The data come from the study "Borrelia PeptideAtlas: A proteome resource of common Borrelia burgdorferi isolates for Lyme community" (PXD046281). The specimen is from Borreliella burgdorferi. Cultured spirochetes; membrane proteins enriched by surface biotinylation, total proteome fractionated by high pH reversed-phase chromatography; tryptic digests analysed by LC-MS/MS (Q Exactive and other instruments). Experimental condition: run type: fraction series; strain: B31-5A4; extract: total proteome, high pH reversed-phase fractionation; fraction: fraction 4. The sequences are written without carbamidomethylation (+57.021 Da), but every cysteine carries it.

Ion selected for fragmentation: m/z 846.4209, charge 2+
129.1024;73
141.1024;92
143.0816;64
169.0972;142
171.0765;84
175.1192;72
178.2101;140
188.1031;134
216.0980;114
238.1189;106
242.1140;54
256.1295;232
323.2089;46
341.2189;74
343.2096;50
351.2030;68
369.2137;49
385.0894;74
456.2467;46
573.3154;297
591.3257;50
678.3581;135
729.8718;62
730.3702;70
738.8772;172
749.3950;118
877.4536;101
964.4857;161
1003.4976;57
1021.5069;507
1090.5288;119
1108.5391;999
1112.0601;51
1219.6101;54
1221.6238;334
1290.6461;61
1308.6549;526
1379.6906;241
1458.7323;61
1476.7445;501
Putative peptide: NTPASLSGSQASW(ox)TLR [99%]
Modifications: oxidation on W13
Calculated monoisotopic mass: 1690.8275 Da
Share of listed intensity explained: 87%
Order taken from the database: N1-T2, W13-L15
Annotated peaks:
129.1024;73 <n/a>
141.1024;92 <int. PA-CO>
143.0816;64 <n/a>
169.0972;142 <int. PA>
171.0765;84 <n/a>
175.1192;72 <y1>
178.2101;140 <n/a>
188.1031;134 <a2>
216.0980;114 <b2>
238.1189;106 <int. PAS-H2O>
242.1140;54 <n/a>
256.1295;232 <int. PAS>
323.2089;46 <n/a>
341.2189;74 <n/a>
343.2096;50 <n/a>
351.2030;68 <n/a>
369.2137;49 <int. PASL>
385.0894;74 <n/a>
456.2467;46 <int. PASLS>
573.3154;297 <y4-H2O>
591.3257;50 <y4>
678.3581;135 <y5>
729.8718;62 <y14-H2O(2+)>
730.3702;70 <y14-NH3(2+)>
738.8772;172 <y14(2+)>
749.3950;118 <y6>
877.4536;101 <y7>
964.4857;161 <y8>
1003.4976;57 <y9-H2O>
1021.5069;507 <y9>
1090.5288;119 <y10-H2O>
1108.5391;999 <y10>
1112.0601;51 <n/a>
1219.6101;54 <n/a>
1221.6238;334 <y11>
1290.6461;61 <y12-H2O>
1308.6549;526 <y12>
1379.6906;241 <y13>
1458.7323;61 <y14-H2O>
1476.7445;501 <y14>